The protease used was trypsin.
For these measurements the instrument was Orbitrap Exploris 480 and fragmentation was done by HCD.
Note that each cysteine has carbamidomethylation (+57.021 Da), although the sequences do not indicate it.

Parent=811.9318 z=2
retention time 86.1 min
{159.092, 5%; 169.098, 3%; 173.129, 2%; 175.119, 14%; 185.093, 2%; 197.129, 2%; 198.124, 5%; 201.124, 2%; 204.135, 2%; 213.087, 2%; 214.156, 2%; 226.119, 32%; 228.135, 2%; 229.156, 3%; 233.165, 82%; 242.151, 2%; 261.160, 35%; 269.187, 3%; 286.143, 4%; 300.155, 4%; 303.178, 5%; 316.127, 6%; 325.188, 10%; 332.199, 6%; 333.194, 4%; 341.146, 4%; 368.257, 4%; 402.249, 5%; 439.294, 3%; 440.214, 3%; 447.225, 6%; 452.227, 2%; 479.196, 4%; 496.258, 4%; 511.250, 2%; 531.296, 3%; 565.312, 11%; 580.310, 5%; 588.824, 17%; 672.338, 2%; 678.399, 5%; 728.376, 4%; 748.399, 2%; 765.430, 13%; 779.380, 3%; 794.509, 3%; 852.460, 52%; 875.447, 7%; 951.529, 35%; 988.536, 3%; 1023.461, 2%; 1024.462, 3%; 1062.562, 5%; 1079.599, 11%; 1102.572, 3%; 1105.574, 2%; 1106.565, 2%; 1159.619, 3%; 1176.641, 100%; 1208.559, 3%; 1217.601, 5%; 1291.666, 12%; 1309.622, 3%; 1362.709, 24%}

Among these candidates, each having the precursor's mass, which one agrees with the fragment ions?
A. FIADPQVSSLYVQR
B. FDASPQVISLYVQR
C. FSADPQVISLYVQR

Answer: A
Ion types: b and y; matched: 17 for A, 6 for B and 6 for C.

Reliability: almost certain
Fragment annotation:
173.129: internal SL-CO
175.119: y1
185.093: internal DP-CO
198.124: internal PQ-CO
201.124: internal SL
213.087: internal DP
226.119: internal PQ
228.135: internal QV
233.165: a2
261.160: b2
300.155: internal IAD
303.178: y2
325.188: internal PQV
332.199: b3
341.146: internal DPQ
402.249: y3
440.214: internal DPQV
447.225: b4
531.296: y9-H2O++
565.312: y4
580.310: y10-NH3++
588.824: y10++
672.338: b6
678.399: y5
748.399: y6-NH3
765.430: y6
852.460: y7
951.529: y8
1062.562: y9-NH3
1079.599: y9
1159.619: y10-NH3
1176.641: y10
1291.666: y11
1362.709: y12